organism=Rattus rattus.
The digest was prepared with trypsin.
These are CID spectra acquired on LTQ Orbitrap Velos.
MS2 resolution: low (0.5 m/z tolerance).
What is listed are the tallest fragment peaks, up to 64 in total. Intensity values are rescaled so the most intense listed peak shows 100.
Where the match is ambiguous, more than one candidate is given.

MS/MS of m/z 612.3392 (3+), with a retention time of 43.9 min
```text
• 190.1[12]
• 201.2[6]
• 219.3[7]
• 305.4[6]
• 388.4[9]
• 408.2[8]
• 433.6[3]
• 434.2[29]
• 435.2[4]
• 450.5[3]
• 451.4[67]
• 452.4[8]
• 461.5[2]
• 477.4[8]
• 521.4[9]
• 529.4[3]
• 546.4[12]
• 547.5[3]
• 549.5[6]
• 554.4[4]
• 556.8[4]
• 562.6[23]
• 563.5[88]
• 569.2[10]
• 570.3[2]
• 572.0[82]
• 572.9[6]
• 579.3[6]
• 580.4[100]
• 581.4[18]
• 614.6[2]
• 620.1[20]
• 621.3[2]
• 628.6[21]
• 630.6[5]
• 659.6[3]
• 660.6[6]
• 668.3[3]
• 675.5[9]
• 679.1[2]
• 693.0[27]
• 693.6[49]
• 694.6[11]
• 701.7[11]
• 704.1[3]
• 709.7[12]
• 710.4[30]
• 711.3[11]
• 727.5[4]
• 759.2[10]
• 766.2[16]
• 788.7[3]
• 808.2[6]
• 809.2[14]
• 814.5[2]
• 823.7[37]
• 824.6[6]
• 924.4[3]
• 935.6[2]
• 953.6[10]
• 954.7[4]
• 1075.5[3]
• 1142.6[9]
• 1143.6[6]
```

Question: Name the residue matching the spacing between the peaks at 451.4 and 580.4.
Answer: The spacing comes out at 129.0. That corresponds to glutamate (E), residue mass 129.0.

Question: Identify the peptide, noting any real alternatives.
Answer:
1. (ac)-M(ox)EDYIK(itraq8)IEK(itraq8) (0.99)

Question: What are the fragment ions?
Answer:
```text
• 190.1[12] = b1
• 201.2[6] = ?
• 219.3[7] = ?
• 305.4[6] = ?
• 388.4[9] = ?
• 408.2[8] = ?
• 433.6[3] = ?
• 434.2[29] = b3
• 435.2[4] = b3 M+1
• 450.5[3] = ?
• 451.4[67] = y1
• 452.4[8] = y1 M+1
• 461.5[2] = ?
• 477.4[8] = ?
• 521.4[9] = ?
• 529.4[3] = ?
• 546.4[12] = ?
• 547.5[3] = ?
• 549.5[6] = ?
• 554.4[4] = ?
• 556.8[4] = ?
• 562.6[23] = ?
• 563.5[88] = y4(2+)
• 569.2[10] = ?
• 570.3[2] = ?
• 572.0[82] = b6(2+)
• 572.9[6] = ?
• 579.3[6] = b4-18
• 580.4[100] = y2
• 581.4[18] = y2 M+1
• 614.6[2] = ?
• 620.1[20] = ?
• 621.3[2] = ?
• 628.6[21] = b7(2+)
• 630.6[5] = ?
• 659.6[3] = ?
• 660.6[6] = ?
• 668.3[3] = ?
• 675.5[9] = y3-18
• 679.1[2] = ?
• 693.0[27] = b8(2+)
• 693.6[49] = y3
• 694.6[11] = y3 M+1
• 701.7[11] = y6(2+)
• 704.1[3] = ?
• 709.7[12] = ?
• 710.4[30] = b5
• 711.3[11] = b5 M+1
• 727.5[4] = ?
• 759.2[10] = y7(2+)
• 766.2[16] = ?
• 788.7[3] = ?
• 808.2[6] = ?
• 809.2[14] = ?
• 814.5[2] = ?
• 823.7[37] = y8(2+)
• 824.6[6] = ?
• 924.4[3] = ?
• 935.6[2] = ?
• 953.6[10] = ?
• 954.7[4] = ?
• 1075.5[3] = ?
• 1142.6[9] = b6
• 1143.6[6] = b6 M+1
```

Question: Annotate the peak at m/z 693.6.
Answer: The m/z 693.6 peak is y3, meaning the last 3 residues (IEK), charge 1+.

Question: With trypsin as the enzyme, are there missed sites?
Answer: Cleavage was missed after K6, for a total of 1.